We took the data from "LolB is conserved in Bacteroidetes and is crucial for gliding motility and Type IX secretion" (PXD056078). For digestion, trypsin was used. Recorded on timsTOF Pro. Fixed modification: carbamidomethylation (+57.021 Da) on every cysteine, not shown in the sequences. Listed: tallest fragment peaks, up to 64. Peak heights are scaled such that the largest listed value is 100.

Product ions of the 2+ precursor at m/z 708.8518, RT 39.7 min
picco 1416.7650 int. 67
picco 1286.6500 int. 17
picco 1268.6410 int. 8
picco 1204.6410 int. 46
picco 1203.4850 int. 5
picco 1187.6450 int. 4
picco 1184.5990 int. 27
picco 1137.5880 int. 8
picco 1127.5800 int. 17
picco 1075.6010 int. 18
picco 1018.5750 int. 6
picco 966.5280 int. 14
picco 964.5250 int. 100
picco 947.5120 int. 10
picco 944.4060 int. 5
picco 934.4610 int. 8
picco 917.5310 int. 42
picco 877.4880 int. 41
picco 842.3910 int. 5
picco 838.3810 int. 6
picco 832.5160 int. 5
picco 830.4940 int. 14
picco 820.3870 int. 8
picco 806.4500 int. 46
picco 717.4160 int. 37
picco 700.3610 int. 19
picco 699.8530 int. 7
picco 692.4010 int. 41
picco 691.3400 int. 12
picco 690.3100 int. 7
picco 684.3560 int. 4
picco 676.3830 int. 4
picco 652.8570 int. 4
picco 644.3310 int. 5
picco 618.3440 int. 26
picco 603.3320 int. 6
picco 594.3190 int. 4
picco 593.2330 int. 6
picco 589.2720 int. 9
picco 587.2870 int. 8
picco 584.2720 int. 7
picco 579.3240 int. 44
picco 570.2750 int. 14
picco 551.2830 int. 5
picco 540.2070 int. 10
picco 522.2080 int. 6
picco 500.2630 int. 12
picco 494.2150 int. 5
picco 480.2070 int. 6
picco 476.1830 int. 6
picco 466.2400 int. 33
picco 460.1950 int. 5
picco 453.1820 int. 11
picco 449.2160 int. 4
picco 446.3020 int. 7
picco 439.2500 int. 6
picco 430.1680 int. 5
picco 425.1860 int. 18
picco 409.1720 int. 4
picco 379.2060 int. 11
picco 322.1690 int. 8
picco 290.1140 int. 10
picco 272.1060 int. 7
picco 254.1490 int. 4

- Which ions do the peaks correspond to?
  379.2060 → y3
466.2400 → y4
579.3240 → y5
692.4010 → y6
806.4500 → y7
877.4880 → y8
439.2500 → y8^2
964.5250 → y9
1127.5800 → y10
1184.5990 → y11
290.1140 → b3
453.1820 → b4
540.2070 → b5
838.3810 → b8
449.2160 → y4-17
947.5120 → y9-17
1268.6410 → y12-17
272.1060 → b3-18
522.2080 → b5-18
593.2330 → b6-18
425.1860 → a4
699.8530 → prec-18^2
409.1720 → internal-TGYS

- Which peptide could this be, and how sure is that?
  MTGYSANLISGFR
P(correct): 0.99

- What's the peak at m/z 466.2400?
  Ion: y4. m/z: 466.2400. Corresponds to the last 4 residues (SGFR), charge 1+.

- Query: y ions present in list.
  y3, y4, y5, y6, y7, y8, y9, y10 and y11.